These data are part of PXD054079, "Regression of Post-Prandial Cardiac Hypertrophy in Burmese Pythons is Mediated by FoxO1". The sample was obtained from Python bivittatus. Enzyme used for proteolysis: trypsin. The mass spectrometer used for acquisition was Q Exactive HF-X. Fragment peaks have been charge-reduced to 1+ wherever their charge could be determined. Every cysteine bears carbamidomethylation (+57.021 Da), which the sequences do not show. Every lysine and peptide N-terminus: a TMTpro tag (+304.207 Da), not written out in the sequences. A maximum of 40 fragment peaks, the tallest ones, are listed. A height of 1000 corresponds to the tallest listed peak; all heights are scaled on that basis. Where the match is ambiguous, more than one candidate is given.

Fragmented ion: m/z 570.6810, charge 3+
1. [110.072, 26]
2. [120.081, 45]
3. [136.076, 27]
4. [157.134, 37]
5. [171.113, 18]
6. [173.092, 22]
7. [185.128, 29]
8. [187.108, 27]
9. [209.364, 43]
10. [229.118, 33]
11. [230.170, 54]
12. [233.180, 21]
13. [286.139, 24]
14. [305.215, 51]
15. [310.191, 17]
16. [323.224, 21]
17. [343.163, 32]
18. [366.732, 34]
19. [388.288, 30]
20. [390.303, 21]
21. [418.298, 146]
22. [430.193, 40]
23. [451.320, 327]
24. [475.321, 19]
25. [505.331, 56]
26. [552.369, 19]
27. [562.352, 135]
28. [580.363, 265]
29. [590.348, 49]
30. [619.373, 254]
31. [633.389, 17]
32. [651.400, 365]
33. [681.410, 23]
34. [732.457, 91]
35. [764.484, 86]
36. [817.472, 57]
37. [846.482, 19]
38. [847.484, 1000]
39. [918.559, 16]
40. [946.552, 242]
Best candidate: ISGGLDVLAEK (0.99)
Theoretical neutral mass: 1709.0220 Da | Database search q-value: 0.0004 | Protein: Acidic leucine-rich nuclear phosphoprotein 32 family member (ANP32B, A0A9F2R209) | Location: 76-86 | Taxon: Python bivittatus | Neutral mass: 1709.021 Da | Residues whose order the peaks leave open: none
Peak annotations:
1. [110.072, 26] <?>
2. [120.081, 45] <?>
3. [136.076, 27] <?>
4. [157.134, 37] <internal-LA-28>
5. [171.113, 18] <internal-GL>
6. [173.092, 22] <?>
7. [185.128, 29] <internal-LA>
8. [187.108, 27] <?>
9. [209.364, 43] <?>
10. [229.118, 33] <internal-LD>
11. [230.170, 54] <?>
12. [233.180, 21] <?>
13. [286.139, 24] <internal-GLD>
14. [305.215, 51] <intact tag>
15. [310.191, 17] <?>
16. [323.224, 21] <?>
17. [343.163, 32] <internal-GGLD>
18. [366.732, 34] <?>
19. [388.288, 30] <?>
20. [390.303, 21] <a1>
21. [418.298, 146] <b1>
22. [430.193, 40] <?>
23. [451.320, 327] <y1>
24. [475.321, 19] <?>
25. [505.331, 56] <b2>
26. [552.369, 19] <?>
27. [562.352, 135] <b3>
28. [580.363, 265] <y2>
29. [590.348, 49] <?>
30. [619.373, 254] <b4>
31. [633.389, 17] <y3-18>
32. [651.400, 365] <y3>
33. [681.410, 23] <?>
34. [732.457, 91] <b5>
35. [764.484, 86] <y4>
36. [817.472, 57] <?>
37. [846.482, 19] <?>
38. [847.484, 1000] <b6>
39. [918.559, 16] <a7>
40. [946.552, 242] <b7>